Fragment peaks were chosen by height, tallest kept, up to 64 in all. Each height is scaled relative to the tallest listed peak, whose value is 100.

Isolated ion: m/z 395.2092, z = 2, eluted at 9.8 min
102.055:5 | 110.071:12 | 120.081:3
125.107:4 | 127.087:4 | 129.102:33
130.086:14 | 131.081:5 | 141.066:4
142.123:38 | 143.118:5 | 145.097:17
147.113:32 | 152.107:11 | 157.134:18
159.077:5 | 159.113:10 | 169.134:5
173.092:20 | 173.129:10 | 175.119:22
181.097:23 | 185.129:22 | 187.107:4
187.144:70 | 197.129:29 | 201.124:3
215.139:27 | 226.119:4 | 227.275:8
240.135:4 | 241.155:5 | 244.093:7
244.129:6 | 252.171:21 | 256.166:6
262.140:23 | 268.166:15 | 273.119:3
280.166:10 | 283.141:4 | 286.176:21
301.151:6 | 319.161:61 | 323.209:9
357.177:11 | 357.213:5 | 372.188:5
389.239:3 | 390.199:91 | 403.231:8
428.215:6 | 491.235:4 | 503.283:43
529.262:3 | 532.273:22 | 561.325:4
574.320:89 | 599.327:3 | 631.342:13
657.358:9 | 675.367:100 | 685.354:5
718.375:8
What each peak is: 147.113 = y1 +K; 262.140 = y2 +D; 319.161 = y3 +G; 503.283 = y5 +AI; 631.342 = y6 +Q; 718.375 = y7 +S; 159.077 = b2 +AS; 129.102 = y1-H2O; 130.086 = y1-NH3; 244.129 = y2-H2O; 301.151 = y3-H2O; 141.066 = b2-H2O; 131.081 = a2; 357.177 = internal AIGD
Peptide call: ASQAIGDK
Confidence: probable, 90%
Runners-up: ASQIAGDK (outside chance, 5%)
PTMs: none
Molecular formula: C32H56N10O13
Precursor error: +1.3 ppm
Matched intensity: 24%
Precursor neutral mass: 788.404 Da

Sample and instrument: Protein cleavage by trypsin. Fragmentation technique: HCD.